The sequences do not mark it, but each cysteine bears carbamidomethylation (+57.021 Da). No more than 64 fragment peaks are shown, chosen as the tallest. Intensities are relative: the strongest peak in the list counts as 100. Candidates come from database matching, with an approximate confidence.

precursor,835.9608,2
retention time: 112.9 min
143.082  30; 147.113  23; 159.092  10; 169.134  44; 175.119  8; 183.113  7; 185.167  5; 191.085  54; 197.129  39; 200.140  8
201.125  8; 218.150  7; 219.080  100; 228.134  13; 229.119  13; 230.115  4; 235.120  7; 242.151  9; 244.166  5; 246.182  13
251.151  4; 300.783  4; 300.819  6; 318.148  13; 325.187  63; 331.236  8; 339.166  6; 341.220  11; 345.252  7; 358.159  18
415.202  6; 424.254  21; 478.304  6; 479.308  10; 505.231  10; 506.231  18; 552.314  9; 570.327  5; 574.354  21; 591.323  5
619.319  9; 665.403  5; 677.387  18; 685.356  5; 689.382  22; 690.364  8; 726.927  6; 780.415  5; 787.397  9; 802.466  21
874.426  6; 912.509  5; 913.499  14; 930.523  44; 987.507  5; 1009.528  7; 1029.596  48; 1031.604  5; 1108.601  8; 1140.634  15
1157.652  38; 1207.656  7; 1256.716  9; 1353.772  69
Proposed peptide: SMVPVQVQLDTQVVK
Confidence in the match: 0.99
Modified residues: none
Molecular formula: C73H127N19O23S
Protein match: Regulator of chromosome condensation 1 (Rcc1, A0A8I6AEW5)
Position in protein: 243-257
Species: Rattus norvegicus
Precursor neutral mass: 1669.907 Da
Peak labels: 147.11 -> y1 +K, 246.18 -> y2 +V, 345.25 -> y3 +V, 574.35 -> y5 +TQ, 689.38 -> y6 +D, 802.47 -> y7 +L, 930.52 -> y8 +Q, 1029.60 -> y9 +V, 1157.65 -> y10 +Q, 1256.72 -> y11 +V, 1353.77 -> y12 +P, 677.39 -> y12^2, 726.93 -> y13^2 +V, 219.08 -> b2 +SM, 318.15 -> b3 +V, 415.20 -> b4 +P, 912.51 -> y8-H2O, 913.50 -> y8-NH3, 1140.63 -> y10-NH3, 570.33 -> y10-H2O^2, 191.09 -> a2, 169.13 -> VP-CO internal, 197.13 -> VP internal, 200.14 -> VQ-CO internal, 201.13 -> LD-CO internal, 228.13 -> VQ internal, 229.12 -> LD internal, 230.12 -> TQ internal, 242.15 -> QL internal, 325.19 -> PVQ internal, 341.22 -> VQL internal, 424.25 -> VPVQ internal, 552.31 -> PVQVQ internal

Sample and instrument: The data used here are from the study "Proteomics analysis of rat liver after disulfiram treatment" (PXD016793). The sample was prepared from Rattus norvegicus. Conditions of this sample: strain: Sprague-Dawley; material: liver; treatment: none (standard diet alone); dose: 0 mg/kg body weight; medium: standard diet; time: 12 weeks. The protease here was trypsin. These are HCD spectra acquired on Q Exactive.